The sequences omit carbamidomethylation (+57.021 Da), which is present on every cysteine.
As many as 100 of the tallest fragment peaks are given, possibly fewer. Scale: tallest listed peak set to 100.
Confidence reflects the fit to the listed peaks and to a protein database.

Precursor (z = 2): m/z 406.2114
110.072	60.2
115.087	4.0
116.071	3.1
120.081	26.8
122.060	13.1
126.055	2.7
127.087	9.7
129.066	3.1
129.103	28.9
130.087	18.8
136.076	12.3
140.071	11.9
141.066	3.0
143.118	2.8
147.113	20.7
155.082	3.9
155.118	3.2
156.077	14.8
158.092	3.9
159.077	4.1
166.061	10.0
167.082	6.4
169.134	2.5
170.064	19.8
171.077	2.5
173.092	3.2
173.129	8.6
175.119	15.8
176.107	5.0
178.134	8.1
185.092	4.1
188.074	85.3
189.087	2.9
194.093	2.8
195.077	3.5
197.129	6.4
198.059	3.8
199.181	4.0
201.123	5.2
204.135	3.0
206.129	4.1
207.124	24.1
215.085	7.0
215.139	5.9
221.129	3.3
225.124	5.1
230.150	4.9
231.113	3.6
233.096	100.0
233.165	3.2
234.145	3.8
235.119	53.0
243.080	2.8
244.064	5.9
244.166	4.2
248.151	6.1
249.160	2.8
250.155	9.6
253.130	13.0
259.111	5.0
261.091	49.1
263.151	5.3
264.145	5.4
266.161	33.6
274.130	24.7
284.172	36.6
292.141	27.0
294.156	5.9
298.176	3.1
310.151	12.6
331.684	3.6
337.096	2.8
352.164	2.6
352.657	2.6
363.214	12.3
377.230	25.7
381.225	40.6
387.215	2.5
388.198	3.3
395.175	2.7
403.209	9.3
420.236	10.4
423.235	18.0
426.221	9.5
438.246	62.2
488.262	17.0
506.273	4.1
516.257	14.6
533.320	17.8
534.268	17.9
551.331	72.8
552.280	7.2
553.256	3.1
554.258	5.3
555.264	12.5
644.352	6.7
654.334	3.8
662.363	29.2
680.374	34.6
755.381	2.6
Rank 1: MELGPHK (99%)
PTMs: none
Calculated mass: 810.4058 Da
Backbone bonds with an ion: 6 of 6
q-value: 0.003
Protein's organism: Mus musculus
Neutral mass: 810.408 Da
Termini: one end was not made by the enzyme
Matched peaks: 147.113 -> y(1), 284.172 -> y(2), 381.225 -> y(3), 438.246 -> y(4), 551.331 -> y(5), 680.374 -> y(6), 261.091 -> b(2), 129.103 -> y(1)-H2O, 130.087 -> y(1)-NH3, 266.161 -> y(2)-H2O, 363.214 -> y(3)-H2O, 420.236 -> y(4)-H2O, 662.363 -> y(6)-H2O, 331.684 -> y(6)-H2O²⁺, 243.080 -> b(2)-H2O, 233.096 -> a(2), 292.141 -> int(GPH), 110.072 -> Imm-H

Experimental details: Species sampled: Mus musculus. Digested with trypsin. The instrument was Q Exactive HF, and the fragmentation method was HCD.